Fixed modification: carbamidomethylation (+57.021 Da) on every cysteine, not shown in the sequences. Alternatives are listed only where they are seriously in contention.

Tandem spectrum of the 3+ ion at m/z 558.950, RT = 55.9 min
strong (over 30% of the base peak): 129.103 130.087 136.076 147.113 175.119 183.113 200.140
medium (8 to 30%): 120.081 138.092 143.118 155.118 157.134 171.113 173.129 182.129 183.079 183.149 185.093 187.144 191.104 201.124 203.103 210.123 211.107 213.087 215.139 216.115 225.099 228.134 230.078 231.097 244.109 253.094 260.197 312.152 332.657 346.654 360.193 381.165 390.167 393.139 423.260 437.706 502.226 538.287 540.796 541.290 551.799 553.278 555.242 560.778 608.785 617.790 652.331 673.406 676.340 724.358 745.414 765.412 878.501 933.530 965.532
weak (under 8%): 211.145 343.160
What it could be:
1. QVTEDHSLLNDYLK	99%
Modifications: none
Chemical formula: C73H115N19O26
Monoisotopic mass: 1673.8261 Da
Bond coverage: 10 of 13
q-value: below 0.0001
Source protein: Protein phosphatase 1 (pph1, Q1DAQ0)
Location: 142-155
Species: Myxococcus xanthus
Precursor neutral mass: 1673.828 Da
Peak labels:
internal VT-H2O	183.11
y1	147.11
imm. Y	136.08
y1-H2O	129.10
y1-NH3	130.09
a2	200.14
b11-H2O++	617.79
y3	423.26
y2	260.20
y5	652.33
y8	965.53
y6	765.41
b5-H2O	555.24
b7-H2O++	390.17
y12++	724.36
internal VT-CO	173.13
internal VT	201.12
y7	878.50
internal DH	253.09
b6-H2O++	346.65
internal TE	231.10
internal TE-CO	203.10
b2-H2O	210.12
b2	228.13
internal HS	225.10
b2-NH3	211.11
internal NDY	393.14
y4	538.29
y9++	551.80
internal TE-H2O	213.09
p-NH3+++	553.28
internal ND	230.08
b3-NH3	312.15
internal LND	343.16

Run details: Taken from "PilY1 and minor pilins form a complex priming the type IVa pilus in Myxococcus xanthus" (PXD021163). Taxon: Myxococcus xanthus DK 1622. Protein digestion was performed with trypsin. Data acquired on Q Exactive.